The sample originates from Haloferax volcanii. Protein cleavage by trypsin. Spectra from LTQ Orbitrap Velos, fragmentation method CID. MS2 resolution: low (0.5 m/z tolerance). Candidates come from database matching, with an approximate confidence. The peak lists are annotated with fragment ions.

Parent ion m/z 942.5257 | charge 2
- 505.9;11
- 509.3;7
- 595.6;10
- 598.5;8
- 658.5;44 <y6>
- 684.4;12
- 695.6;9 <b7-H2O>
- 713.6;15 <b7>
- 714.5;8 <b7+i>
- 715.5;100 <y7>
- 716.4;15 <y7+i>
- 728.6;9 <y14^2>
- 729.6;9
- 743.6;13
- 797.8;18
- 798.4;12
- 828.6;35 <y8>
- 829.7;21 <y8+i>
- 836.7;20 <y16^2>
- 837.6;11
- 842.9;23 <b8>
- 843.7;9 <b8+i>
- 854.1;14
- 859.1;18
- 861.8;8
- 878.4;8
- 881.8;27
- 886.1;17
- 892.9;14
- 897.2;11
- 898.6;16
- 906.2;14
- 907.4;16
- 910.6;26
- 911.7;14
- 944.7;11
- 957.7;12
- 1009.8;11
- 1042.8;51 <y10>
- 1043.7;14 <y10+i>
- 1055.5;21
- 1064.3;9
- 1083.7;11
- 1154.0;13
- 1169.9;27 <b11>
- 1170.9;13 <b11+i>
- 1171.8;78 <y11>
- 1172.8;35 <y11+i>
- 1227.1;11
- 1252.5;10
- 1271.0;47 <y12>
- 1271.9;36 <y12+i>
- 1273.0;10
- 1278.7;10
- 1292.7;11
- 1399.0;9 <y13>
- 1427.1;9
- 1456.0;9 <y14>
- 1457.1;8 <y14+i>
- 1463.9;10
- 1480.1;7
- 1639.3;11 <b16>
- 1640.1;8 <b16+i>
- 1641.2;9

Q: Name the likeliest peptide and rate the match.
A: VLSEGKVELTLGPTVDAR
Chance of being right: 0.99
Also possible: none in contention

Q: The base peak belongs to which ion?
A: It is y7 at m/z 715.5: the last 7 residues (GPTVDAR), charge 1+.

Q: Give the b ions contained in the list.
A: b7, b8, b11 and b16.